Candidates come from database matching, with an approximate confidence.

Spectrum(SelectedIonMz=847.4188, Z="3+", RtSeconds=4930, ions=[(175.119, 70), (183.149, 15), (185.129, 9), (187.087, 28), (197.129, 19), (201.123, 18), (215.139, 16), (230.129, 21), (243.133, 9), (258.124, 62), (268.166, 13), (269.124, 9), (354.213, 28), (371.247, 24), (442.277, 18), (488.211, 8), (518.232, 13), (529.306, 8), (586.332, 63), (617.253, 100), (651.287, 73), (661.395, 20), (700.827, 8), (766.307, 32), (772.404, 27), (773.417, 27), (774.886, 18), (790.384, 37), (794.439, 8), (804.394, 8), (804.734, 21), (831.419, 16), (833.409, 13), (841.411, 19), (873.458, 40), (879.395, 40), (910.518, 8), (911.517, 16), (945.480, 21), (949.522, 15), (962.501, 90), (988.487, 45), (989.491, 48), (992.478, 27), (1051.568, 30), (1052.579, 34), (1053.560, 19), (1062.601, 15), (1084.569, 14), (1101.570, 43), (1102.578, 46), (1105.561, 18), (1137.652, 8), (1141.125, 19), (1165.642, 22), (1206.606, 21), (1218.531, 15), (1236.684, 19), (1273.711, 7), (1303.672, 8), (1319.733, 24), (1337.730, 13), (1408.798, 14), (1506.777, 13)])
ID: ERDTDFRDTVVTLLLDNSGSMR
Reliability: very likely
Other candidates: -
Modified residues: none
Elemental formula: C105H174N32O39S
Calculated monoisotopic mass: 2539.2337 Da
Precursor mass error: +0.4 ppm
Share of listed intensity explained: 36%
Bond coverage: 10 of 21
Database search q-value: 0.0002
Neutral mass: 2539.235 Da
Order not fixed by the main ion series: E1-D5, F6-D8, T9-V11, S18-M21
Fragment ions: y1 175.119, y5²⁺ 269.124, internal RDTD 488.211, b8²⁺ 518.232, b5 617.253, y6 651.287, y7 766.307, b13²⁺ 774.886, b14²⁺ 831.419, precursor-H2O³⁺ 841.411, y8 879.395, b16²⁺ 945.480, y17²⁺ 962.501, y9 992.478, y10 1105.561, y11 1206.606, b10-NH3 1218.531

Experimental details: The material is from Hyphomicrobium sp. MC8b. Experimental condition: strain: MC8b; material: cells; medium: mineral minimal medium; time: exponential phase; genome: PRJEB40967. enzyme=trypsin. Spectra from Q Exactive HF.